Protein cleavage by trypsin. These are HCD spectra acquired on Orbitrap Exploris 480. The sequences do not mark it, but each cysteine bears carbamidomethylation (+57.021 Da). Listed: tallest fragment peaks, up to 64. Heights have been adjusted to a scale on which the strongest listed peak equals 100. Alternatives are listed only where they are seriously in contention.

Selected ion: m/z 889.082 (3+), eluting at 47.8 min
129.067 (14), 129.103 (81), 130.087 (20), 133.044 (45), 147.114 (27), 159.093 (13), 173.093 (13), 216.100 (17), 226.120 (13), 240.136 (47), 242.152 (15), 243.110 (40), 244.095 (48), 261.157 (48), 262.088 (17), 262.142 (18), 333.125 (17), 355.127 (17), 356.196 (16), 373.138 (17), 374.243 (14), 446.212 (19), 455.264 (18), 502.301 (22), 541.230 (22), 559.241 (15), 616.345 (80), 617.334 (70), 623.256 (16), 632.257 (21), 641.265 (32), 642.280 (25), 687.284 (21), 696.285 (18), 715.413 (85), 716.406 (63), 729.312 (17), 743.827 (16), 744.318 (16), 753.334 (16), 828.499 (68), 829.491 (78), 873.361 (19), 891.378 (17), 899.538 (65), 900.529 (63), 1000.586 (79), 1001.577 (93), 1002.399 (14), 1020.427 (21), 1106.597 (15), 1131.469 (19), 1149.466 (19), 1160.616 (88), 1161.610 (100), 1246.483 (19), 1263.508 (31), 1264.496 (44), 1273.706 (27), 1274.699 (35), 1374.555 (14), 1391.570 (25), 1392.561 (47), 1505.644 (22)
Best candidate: EKDGETSGSQ(+0.98)EDQLCTALVNQLNK - strong
Molecular formula: C107H177N31O46S; Monoisotopic mass: 2664.2185 Da; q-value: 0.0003
What each peak is:
147.114  y1
261.157  y2
374.243  y3
502.301  y4
616.345  y5
715.413  y6
828.499  y7
899.538  y8
1000.586  y9
1160.616  y10
1273.706  y11
559.241  b5
891.378  b9
1020.427  b10
1149.466  b11
1264.496  b12
1392.561  b13
1505.644  b14
753.334  b14²⁺
129.103  y1-H2O
130.087  y1-NH3
240.136  b2-H2O
541.230  b5-H2O
642.280  b6-H2O
729.312  b7-H2O
873.361  b9-H2O
1002.399  b10-H2O
1131.469  b11-H2O
1246.483  b12-H2O
1374.555  b13-H2O
744.318  b14-H2O²⁺
173.093  internal TA
216.100  internal DQ-CO
242.152  internal QL
243.110  internal NQ
244.095  internal DQ
262.088  internal CT
333.125  internal CTA
355.127  internal EDQ-H2O
356.196  internal NQL
373.138  internal EDQ
446.212  internal LCTA
455.264  internal LVNQ
133.044  immonium C(cam)
1161.610  y10 13C
1274.699  y11 13C